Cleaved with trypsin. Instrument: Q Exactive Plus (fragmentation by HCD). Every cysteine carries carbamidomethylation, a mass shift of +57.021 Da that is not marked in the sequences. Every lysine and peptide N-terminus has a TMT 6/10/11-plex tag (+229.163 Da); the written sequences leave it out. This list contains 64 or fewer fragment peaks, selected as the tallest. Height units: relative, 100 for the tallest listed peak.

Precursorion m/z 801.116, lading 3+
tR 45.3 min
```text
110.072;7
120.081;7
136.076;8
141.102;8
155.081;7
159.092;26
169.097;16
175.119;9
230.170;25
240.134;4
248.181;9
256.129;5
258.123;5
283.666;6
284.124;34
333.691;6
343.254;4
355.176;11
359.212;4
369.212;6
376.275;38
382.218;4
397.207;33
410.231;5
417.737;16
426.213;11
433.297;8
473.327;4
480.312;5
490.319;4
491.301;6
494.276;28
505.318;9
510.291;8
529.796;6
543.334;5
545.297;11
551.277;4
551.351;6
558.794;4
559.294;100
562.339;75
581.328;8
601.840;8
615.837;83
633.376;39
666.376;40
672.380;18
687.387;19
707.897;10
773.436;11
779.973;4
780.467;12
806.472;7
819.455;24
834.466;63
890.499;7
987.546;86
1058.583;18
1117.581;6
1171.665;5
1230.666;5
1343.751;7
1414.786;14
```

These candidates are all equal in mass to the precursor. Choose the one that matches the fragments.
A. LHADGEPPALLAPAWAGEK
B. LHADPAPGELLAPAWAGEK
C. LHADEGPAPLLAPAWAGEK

The peptide is LHADPAPGELLAPAWAGEK (B). b and y ions matched: 25 for A, 28 for B and 25 for C.

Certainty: secure, 99%
Peak identities: 110.07 is imm. H, 141.10 is internal PA-CO, 155.08 is internal PG, 159.09 is imm. W, 169.10 is internal PA, 230.17 is whole tag, 240.13 is internal APA, 258.12 is internal AW, 284.12 is internal ADP, 333.69 is b4++, 343.25 is b1, 355.18 is internal PAW, 376.28 is y1, 382.22 is b5++, 397.21 is internal PGEL, 410.23 is y5++, 417.74 is b6++, 426.21 is internal APAW, 480.31 is b2, 494.28 is y7++, 505.32 is y2, 510.29 is internal PGELL, 529.80 is y8++, 551.35 is b3, 559.29 is b9++, 562.34 is y3, 581.33 is internal PGELLA, 615.84 is b10++, 633.38 is y4, 666.38 is b4, 672.38 is b11++, 707.90 is b12++, 806.47 is a6, 819.46 is y5, 834.47 is b6, 890.50 is y6, 987.55 is y7, 1058.58 is y8, 1117.58 is b9, 1171.67 is y9, 1230.67 is b10, 1343.75 is b11, 1414.79 is b12